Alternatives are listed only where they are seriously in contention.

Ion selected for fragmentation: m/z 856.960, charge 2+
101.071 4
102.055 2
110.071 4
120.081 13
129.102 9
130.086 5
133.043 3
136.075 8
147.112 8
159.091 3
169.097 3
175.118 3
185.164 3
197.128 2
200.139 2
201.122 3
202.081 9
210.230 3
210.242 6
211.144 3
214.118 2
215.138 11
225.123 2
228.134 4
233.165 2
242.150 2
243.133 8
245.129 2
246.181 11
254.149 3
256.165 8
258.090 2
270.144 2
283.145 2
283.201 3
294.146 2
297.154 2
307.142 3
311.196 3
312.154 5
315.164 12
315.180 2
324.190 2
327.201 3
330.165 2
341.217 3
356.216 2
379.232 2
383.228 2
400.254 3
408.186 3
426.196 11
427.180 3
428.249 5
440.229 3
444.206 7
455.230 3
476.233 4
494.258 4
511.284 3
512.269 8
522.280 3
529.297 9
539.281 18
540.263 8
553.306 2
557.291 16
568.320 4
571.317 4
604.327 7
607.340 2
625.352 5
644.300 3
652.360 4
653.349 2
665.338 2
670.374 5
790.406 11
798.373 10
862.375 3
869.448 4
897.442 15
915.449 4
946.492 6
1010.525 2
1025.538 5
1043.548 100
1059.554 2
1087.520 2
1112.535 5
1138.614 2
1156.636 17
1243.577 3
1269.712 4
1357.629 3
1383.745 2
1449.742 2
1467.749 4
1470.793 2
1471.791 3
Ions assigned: 147.112 (y(1) +K), 246.181 (y(2) +V), 476.233 (y(4) +DD), 604.327 (y(5) +K), 790.406 (y(6) +W), 946.492 (y(8) +GV), 1043.548 (y(9) +P), 522.280 (y(9) 2+), 1156.636 (y(10) +L), 1269.712 (y(11) +L), 1383.745 (y(12) +N), 1470.793 (y(13) +S), 243.133 (b(2) +EL), 330.165 (b(3) +S), 444.206 (b(4) +N), 557.291 (b(5) +L), 670.374 (b(6) +L), 1467.749 (b(13)), 129.102 (y(1)-H2O), 130.086 (y(1)-NH3), 1025.538 (y(9)-H2O), 1138.614 (y(10)-H2O), 225.123 (b(2)-H2O), 312.154 (b(3)-H2O), 426.196 (b(4)-H2O), 427.180 (b(4)-NH3), 539.281 (b(5)-H2O), 540.263 (b(5)-NH3), 652.360 (b(6)-H2O), 653.349 (b(6)-NH3), 1449.742 (b(13)-H2O), 102.055 (a(1)), 215.138 (a(2)), 529.297 (a(5)), 200.139 (internal NL-CO), 201.122 (internal LS), 202.081 (internal SN), 211.144 (internal LP), 228.134 (internal NL), 254.149 (internal PGV), 297.154 (internal LSN-H2O), 315.164 (internal LSN), 315.180 (internal WK), 341.217 (internal NLL), 428.249 (internal LSNL), 440.229 (internal PGVW), 568.320 (internal PGVWK), 159.091 (imm. W), 1471.791 (y(13) iso1)
Peptide call: ELSNLLPGVWKDDVK
ID confidence: 0.90
PTMs: none; Formula: C78H125N19O24; Calculated monoisotopic mass: 1711.9145 Da; Backbone bonds with an ion: 11 of 14; Measured neutral mass: 1711.905 Da

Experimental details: Source organism: Actinia fragacea. Proteome survey of the sea anemone Actinia fragacea, comparing the venomous nematocyst extract with four tissues (acrorhagi, tentacles, mesenteric filaments, column) and mucus secretion. Nematocysts were isolated from pooled tentacles of specimen batches, and tissues and mucus were dissected from three specimens, to catalogue toxins, antimicrobial peptides and other bioactive proteins. Sample details: material: nematocysts; extract: SDT buffer protein extract, trypsin digest. Protein digestion was performed with trypsin. The peptides were measured on Q Exactive HF.